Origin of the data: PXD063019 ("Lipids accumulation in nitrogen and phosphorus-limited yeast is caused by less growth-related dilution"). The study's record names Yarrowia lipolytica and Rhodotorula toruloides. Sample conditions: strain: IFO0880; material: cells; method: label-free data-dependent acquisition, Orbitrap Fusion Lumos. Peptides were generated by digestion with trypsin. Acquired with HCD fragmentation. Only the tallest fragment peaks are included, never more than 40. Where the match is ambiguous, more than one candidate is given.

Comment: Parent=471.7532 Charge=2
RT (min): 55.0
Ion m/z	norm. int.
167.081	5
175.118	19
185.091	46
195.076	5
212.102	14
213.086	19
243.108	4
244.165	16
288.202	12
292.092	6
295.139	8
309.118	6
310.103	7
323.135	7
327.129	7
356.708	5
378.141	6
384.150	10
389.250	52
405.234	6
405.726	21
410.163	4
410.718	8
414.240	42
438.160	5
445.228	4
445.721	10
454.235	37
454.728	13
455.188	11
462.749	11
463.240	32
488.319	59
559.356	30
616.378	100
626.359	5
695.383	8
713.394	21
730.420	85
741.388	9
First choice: DPNGAVTIR [99%]
Molecular formula: C39H67N13O14 | Calculated mass: 941.4930 Da | Error: -1.3 ppm | Explained intensity: 81% | Bonds covered: 8 of 8 | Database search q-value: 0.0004 | Precursor neutral mass: 941.492 Da | Stretches of unproven order: none
Assignments:
mz,ion
616.378,y6
730.420,y7
488.319,y4
389.250,y3
185.091,a2
414.240,y8++
463.240,precursor-NH3++
559.356,y5
713.394,y7-NH3
405.726,y8-NH3++
213.086,b2
175.118,y1
212.102,internal PN
288.202,y2
462.749,precursor-H2O++
455.188,b5
384.150,b4
327.129,b3
310.103,b3-NH3
405.234,y8-H2O++
309.118,b3-H2O
438.160,b5-NH3
195.076,b2-H2O
356.708,y7-H2O++
243.108,internal NGA